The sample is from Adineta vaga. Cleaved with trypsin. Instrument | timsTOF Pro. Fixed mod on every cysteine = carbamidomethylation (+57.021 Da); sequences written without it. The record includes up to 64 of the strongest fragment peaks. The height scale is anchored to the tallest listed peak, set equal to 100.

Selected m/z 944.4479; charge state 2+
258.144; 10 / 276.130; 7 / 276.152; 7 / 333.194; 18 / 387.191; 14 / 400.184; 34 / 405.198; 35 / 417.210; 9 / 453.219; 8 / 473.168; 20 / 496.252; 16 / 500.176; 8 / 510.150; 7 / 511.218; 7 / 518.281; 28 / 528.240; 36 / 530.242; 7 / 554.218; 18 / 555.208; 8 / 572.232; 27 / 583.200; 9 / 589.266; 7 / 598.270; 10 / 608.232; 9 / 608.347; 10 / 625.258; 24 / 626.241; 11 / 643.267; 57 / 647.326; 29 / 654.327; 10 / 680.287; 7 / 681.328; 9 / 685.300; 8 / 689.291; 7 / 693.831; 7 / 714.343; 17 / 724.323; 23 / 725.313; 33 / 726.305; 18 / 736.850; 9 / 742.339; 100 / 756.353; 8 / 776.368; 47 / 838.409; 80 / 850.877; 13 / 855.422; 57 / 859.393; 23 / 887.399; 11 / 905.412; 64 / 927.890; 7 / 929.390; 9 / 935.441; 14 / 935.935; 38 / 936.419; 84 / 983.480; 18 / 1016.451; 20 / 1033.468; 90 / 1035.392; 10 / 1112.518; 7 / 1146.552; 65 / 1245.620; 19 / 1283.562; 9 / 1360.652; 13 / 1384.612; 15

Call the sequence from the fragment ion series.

The precursor m/z of 944.4479 at charge 2+ translates to a neutral mass of 1886.881 Da.

y ions in order from the C-terminus, measured from water plus a proton (19.018):
y2 276.152: +257.134 = a gap (could be A + W, or E + K, or R + T, in either order)
y3 405.198: +129.046 = E
y4 518.281: +113.083 = L/I
y5 647.326: +129.045 = E
y6 776.368: +129.042 = E
y7 905.412: +129.044 = E
y8 1033.468: +128.056 = Q
y9 1146.552: +113.084 = L/I
y10 1245.620: +99.068 = V
y11 1360.652: +115.032 = D
What remains between the final y ion and the whole peptide (MH+)? 527.24 = a stretch that the mass alone does not identify

Reading the b ions from the N-terminus, with a proton (1.007) as the start:
b(n) 400.184: +399.177 = a stretch that the mass alone does not identify
b(n) 528.240: +128.056 = Q
b(n) 643.267: +115.027 = D
b(n) 742.339: +99.072 = V
b(n) 855.422: +113.083 = L/I
b(n) 983.480: +128.058 = Q
b(n) 1112.518: +129.038 = E

Result: [gap 399.177]QDVLQEEELE[gap 257.134], incomplete where a mass is shown. L = Leu or Ile.

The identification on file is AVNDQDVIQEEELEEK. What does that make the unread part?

- AVND: calculated 399.175, observed 399.177
- EK: calculated 257.138, observed 257.134
The peptide's calculated mass is 1886.875 Da.

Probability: 99%
Peaks accounted for: y(2)-H2O = 258.14, y(2) = 276.15, y(3)-H2O = 387.19, b(4) = 400.18, y(3) = 405.20, b(5)-NH3 = 511.22, y(4) = 518.28, b(5) = 528.24, b(6)-H2O = 625.26, b(6)-NH3 = 626.24, b(6) = 643.27, y(5) = 647.33, a(7) = 714.34, b(7)-H2O = 724.32, b(7)-NH3 = 725.31, b(7) = 742.34, y(6) = 776.37, y(14)-NH3²⁺ = 850.88, b(8) = 855.42, y(14)²⁺ = 859.39, y(7)-H2O = 887.40, y(7) = 905.41, precursor-H2O²⁺ = 935.44, precursor-NH3²⁺ = 935.94, b(9) = 983.48, y(8)-NH3 = 1016.45, y(8) = 1033.47, b(10) = 1112.52, y(9) = 1146.55, y(10) = 1245.62, y(11) = 1360.65